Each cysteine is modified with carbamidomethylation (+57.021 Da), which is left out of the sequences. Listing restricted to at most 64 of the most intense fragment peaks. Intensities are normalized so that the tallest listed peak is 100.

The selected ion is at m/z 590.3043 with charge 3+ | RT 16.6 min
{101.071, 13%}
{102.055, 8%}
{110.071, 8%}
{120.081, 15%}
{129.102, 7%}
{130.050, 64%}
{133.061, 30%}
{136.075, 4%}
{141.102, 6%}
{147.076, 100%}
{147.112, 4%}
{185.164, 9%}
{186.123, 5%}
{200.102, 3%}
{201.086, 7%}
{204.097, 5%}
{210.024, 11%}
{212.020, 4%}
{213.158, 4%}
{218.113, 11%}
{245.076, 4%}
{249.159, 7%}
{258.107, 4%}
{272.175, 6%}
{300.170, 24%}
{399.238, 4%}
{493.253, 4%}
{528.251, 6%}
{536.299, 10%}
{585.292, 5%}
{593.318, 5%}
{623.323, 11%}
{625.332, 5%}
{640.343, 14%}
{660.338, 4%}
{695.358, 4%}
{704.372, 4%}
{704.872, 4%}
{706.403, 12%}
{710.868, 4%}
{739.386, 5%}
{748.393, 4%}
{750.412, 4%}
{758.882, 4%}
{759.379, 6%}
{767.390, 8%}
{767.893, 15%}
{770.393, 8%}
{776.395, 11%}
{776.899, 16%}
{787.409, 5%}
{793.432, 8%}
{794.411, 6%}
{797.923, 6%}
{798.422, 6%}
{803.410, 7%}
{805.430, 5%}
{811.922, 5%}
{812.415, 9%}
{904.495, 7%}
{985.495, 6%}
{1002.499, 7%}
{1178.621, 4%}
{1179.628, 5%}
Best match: LWVHGLSKEQASASGAQ
Posterior probability: 0.99
Elemental formula: C77H121N23O25
Precursor mass error: +0.4 ppm
Matched intensity: 62%
Backbone bonds with an ion: 11 of 16
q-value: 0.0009
From protein: Semenogelin-2 (SEMG2, Q02383)
Protein positions: 166-182
Termini: one end was not made by the enzyme
Residues the ladder does not order: L1-W2, K8-Q10, S12-A13, S14-G15
Assignments: 147.076 -> y1 | 130.050 -> y1-NH3 | 300.170 -> b2 | 776.899 -> b15++ isotope | 767.893 -> b15-NH3++ | 101.071 -> immonium Q | 706.403 -> b6 | 218.113 -> y2 | 776.395 -> b15++ | 536.299 -> b4 | 102.055 -> immonium E | 767.390 -> b15-H2O++ | 793.432 -> b7 | 110.071 -> immonium H | 904.495 -> b8-NH3 | 201.086 -> y2-NH3 | 803.410 -> b16-NH3++ | 272.175 -> a2 | 811.922 -> b16++ | 593.318 -> b5 | 1179.628 -> b10 isotope | 625.332 -> b11++ | 704.872 -> b13++ isotope | 399.238 -> b3 | 1178.621 -> b10 | 660.338 -> b12-NH3++ | 695.358 -> b13-H2O++ | 258.107 -> y3-NH3 | 704.372 -> b13++ | 200.102 -> y2-H2O

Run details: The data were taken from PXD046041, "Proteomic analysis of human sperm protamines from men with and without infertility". The biological source of the sample is Homo sapiens. The sample: material: sperm; extract: acid-extracted protamines, gel bands of protamine 1 and 2. Enzyme used for proteolysis: trypsin. Acquired on Orbitrap Fusion Lumos.